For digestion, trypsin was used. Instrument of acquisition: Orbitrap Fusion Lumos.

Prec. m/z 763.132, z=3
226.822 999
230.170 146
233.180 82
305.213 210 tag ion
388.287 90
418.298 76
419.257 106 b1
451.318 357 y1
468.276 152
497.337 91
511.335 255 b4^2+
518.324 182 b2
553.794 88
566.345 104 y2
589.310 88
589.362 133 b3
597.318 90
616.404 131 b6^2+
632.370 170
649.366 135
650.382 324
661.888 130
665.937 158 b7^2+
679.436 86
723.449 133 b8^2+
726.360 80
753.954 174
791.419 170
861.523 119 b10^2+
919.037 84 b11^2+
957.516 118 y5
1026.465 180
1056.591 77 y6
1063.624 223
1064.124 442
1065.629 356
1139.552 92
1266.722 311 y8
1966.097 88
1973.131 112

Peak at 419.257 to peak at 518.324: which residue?
gap=99.067; residue=valine (V); residue mass=99.068

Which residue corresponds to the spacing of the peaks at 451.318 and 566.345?
That is a gap of 115.027, so it matches aspartate (D) (residue mass 115.027).

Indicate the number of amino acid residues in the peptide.
12 amino acid residues.

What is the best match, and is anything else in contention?
(tmtpro)-NVAK(tmtpro)PLVS(fo)YIDK(tmtpro) - fairly confident, 90%